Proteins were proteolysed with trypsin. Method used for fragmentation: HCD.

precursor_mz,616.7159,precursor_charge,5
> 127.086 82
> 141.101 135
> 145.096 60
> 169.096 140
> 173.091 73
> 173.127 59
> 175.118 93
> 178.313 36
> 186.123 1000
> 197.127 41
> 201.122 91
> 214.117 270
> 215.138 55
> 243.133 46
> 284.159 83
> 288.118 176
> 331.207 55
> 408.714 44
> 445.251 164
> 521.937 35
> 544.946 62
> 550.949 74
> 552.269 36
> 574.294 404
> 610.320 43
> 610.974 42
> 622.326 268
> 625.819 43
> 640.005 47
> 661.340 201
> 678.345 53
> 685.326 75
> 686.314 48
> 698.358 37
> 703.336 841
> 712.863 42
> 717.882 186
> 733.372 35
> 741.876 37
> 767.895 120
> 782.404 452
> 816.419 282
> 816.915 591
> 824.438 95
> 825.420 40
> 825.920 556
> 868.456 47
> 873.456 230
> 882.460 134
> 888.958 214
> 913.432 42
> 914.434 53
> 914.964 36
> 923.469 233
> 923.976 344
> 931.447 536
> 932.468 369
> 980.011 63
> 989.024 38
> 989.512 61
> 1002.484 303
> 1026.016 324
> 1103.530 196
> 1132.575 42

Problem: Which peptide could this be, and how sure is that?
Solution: NVPAPHHERPQTVAIESITADIEENGVR
Probability correct: 0.99
Alternative assignments: n/a

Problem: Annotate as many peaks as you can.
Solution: y1+ at 175.118 | y3+ at 331.207 | y4+ at 445.251 | y5+ at 574.294 | y6+ at 703.336 | y7+ at 816.419 | y7++ at 408.714 | y8+ at 931.447 | y9+ at 1002.484 | y10+ at 1103.530 | y10++ at 552.269 | b2+ at 214.117 | b14++ at 767.895 | b15++ at 824.438 | b16++ at 888.958 | b17++ at 932.468 | b18++ at 989.024 | b21++ at 1132.575 | y6-H2O+ at 685.326 | y6-NH3+ at 686.314 | y8-H2O+ at 913.432 | b17-H2O++ at 923.469 | b18-H2O++ at 980.011 | a2+ at 186.123 | int. PA-CO at 141.101 | int. TA-CO at 145.096 | int. PA at 169.096 | int. TA at 173.091 | int. TV-CO at 173.127 | int. VP at 197.127 | int. TV at 201.122 | int. IT at 215.138 | int. IE at 243.133 | int. TAD at 288.118 | b17-H2O++ isotope at 923.976

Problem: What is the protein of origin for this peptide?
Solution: Septin AspB (Rt10032_c07g3368, A0A511KG46, Rhodotorula toruloides), residues 77 to 104; the same sequence is also encoded elsewhere (other genes: 2).

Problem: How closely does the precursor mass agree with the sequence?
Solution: We calculate m/z 616.7169, so the error is -1.7 ppm.

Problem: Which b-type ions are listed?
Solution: b2, b14, b15, b16, b17, b18 and b21.